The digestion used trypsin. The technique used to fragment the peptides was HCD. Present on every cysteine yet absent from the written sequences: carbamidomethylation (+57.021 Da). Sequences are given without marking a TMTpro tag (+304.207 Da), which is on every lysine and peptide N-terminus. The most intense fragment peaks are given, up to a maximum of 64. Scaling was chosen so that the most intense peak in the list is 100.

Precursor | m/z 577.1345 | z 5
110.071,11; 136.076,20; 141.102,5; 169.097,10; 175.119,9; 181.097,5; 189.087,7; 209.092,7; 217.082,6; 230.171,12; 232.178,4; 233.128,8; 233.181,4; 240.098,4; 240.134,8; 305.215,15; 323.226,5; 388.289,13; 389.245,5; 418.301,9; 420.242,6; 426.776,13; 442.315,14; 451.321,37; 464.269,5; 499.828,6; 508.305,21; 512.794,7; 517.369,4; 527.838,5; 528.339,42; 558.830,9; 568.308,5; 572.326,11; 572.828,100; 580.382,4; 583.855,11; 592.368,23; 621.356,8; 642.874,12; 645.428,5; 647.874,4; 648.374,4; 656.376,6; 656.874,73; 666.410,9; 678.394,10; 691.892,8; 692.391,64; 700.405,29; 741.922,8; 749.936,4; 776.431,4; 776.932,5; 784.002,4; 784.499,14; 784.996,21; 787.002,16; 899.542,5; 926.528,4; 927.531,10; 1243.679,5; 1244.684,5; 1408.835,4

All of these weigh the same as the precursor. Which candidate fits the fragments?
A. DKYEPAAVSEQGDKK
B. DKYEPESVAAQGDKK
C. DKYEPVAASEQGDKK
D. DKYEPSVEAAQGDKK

Chosen: A (DKYEPAAVSEQGDKK). Per candidate, the matched b and y ions number 15 for A, 10 for B, 12 for C and 10 for D.

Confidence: 0.99
Assignments: 451.32 (y1), 442.32 (y2(2+)), 499.83 (y3(2+)), 528.34 (y4(2+)), 592.37 (y5(2+)), 700.41 (y7(2+)), 749.94 (y8(2+)), 420.24 (b1), 426.78 (b2(2+)), 508.31 (b3(2+)), 572.83 (b4(2+)), 621.36 (b5(2+)), 656.87 (b6(2+)), 692.39 (b7(2+)), 741.92 (b8(2+)), 583.86 (y5-17(2+)), 648.37 (y6-17(2+)), 691.89 (y7-17(2+)), 647.87 (b6-18(2+)), 776.43 (b9-18(2+)), 776.93 (b9-17(2+)), 141.10 (internal-PA-28), 169.10 (internal-PA), 189.09 (internal-SE-28), 217.08 (internal-SE), 240.13 (internal-PAA), 136.08 (Imm-Y), 305.22 (tag ion)